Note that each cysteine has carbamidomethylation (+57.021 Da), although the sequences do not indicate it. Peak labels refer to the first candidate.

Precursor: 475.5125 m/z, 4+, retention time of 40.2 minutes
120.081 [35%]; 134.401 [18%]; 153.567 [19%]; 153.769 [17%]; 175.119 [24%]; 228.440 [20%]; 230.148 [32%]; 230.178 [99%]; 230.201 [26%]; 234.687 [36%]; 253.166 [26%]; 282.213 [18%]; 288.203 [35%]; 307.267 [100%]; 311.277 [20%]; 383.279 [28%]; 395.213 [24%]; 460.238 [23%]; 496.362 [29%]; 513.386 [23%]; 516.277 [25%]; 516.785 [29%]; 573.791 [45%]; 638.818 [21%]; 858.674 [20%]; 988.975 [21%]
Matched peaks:
* 175.12 = y1
* 288.20 = y2
* 395.21 = y6++
* 516.28 = y8++
* 573.79 = y9++
* 383.28 = b3
* 496.36 = b4
* 253.17 = b2-NH3
Ranked matches:
#1 LRLLQEDLESERELR [99%]
Elemental formula: C80H139N25O28; Matched intensity: 29%; Bonds covered: 7 of 14; Order not shown by the fragments: L1-L3, Q5-E6, L8-E9, S10-E13

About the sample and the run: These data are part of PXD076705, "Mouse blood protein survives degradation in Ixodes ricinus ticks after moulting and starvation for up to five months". This one is from Ixodes ricinus. The study asks whether mouse blood proteins taken up by Ixodes ricinus larvae persist through moulting into nymphs and during later starvation, which is relevant to alpha-Gal sensitisation by ticks. Larvae were fed on mice and moulted into nymphs, and pooled nymphs were analysed at 0, 10 and 20 weeks of starvation. Unfed larvae served as the negative control. Recorded for this sample: material: whole tick protein extract (pooled ticks). The peptides result from digestion with trypsin. Instrument = Q Exactive HF; fragmentation = HCD.